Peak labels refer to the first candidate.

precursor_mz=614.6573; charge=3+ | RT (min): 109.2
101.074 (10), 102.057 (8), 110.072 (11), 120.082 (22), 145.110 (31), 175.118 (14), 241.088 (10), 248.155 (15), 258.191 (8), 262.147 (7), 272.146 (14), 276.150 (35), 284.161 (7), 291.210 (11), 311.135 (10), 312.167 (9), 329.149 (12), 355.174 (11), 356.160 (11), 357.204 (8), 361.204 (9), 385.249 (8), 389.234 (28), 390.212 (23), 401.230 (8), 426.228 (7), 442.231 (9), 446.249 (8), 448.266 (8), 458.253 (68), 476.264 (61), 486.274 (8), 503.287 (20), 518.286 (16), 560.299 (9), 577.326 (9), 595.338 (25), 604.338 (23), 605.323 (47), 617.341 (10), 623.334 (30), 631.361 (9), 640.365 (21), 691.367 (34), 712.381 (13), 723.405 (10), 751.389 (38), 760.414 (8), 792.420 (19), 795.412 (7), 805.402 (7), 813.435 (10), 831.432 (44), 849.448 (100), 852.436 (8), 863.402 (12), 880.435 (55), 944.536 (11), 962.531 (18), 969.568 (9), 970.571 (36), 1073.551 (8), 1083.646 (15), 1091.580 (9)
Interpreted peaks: 175.118 [y1 +R]; 262.147 [y2 +S]; 390.212 [y3 +Q]; 503.287 [y4 +I]; 604.338 [y5 +T]; 691.367 [y6 +S]; 792.420 [y7 +T]; 849.448 [y8 +G]; 962.531 [y9 +I]; 1091.580 [y10 +E]; 276.150 [b1 +(itraq4)-M]; 389.234 [b2 +L]; 476.264 [b3 +S]; 623.334 [b4 +F]; 751.389 [b5 +Q]; 880.435 [b6 +E]; 486.274 [y4-17]; 831.432 [y8-18]; 1073.551 [y10-18]; 458.253 [b3-18]; 605.323 [b4-18]; 863.402 [b6-17]; 248.155 [a1]; 448.266 [a3]; 595.338 [a4]; 852.436 [a6]; 120.082 [imm F]; 145.110 [tag ion]
Interpretation: (itraq4)-MLSFQEIGTSTIQSR
Probability correct: 99%
Also possible: n/a
Mods: an iTRAQ 4-plex tag on the N-terminus | Elemental formula: C76[13C]3H132N21[15N]O26S | Calculated monoisotopic mass: 1840.9475 Da | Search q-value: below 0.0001 | Taxon: Acidithiobacillus ferrooxidans | Observed mass: 1840.950 Da | Order taken from the database: none

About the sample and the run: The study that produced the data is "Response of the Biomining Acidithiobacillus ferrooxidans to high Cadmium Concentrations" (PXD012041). Sample: Acidithiobacillus ferrooxidans ATCC 53993. Experimental condition: strain: ATCC 53993; material: cells; itraq mix: control (114), adapted to 100 mM CdSO4 (115), 60 min shock in 75 mM CdSO4 (116). The proteins were cleaved with trypsin. The instrument used was TripleTOF 5600.